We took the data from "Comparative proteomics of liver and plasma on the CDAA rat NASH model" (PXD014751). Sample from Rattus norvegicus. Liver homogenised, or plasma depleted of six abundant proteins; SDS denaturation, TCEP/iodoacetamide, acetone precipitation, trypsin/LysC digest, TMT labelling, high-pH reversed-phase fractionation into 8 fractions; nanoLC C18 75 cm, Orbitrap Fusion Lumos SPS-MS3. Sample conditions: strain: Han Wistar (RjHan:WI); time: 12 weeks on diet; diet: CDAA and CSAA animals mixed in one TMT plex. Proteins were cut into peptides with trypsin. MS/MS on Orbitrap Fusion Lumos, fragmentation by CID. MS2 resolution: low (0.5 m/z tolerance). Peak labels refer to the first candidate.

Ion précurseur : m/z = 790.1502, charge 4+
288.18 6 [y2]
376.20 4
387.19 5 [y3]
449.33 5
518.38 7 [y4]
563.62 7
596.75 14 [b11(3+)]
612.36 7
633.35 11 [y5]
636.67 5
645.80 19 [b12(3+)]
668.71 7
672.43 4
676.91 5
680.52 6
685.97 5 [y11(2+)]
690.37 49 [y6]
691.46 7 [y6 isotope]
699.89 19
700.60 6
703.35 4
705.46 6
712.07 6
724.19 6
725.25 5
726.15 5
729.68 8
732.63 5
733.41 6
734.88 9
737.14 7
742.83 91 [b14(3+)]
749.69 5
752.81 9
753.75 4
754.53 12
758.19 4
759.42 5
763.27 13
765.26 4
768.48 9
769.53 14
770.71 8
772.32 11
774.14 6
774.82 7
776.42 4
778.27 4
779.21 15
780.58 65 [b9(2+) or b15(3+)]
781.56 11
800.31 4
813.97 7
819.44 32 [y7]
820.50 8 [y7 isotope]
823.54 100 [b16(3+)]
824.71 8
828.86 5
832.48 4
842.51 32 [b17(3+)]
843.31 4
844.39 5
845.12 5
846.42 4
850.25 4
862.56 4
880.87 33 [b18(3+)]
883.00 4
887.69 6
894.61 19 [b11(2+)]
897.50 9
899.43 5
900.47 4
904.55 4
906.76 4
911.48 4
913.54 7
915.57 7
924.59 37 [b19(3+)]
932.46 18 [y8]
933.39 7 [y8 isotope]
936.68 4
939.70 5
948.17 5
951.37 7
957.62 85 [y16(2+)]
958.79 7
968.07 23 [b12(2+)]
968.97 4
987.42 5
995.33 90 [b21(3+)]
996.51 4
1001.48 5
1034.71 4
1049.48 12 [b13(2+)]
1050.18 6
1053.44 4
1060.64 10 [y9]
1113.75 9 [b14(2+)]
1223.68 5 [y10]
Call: (tmt)-K(tmt)DYHIEEGEEVFYQLEGDMVLR - secure
PTMs: a TMT 6/10/11-plex tag on the N-terminus and a TMT 6/10/11-plex tag on K1 | Monoisotopic mass: 3156.5843 Da | Precursor error: -4.0 ppm | Matched intensity: 64% | Bond coverage: 12 of 21 | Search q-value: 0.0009 | Source protein: 3-hydroxyanthranilate 3,4-dioxygenase (Haao, P46953) | Species: Rattus norvegicus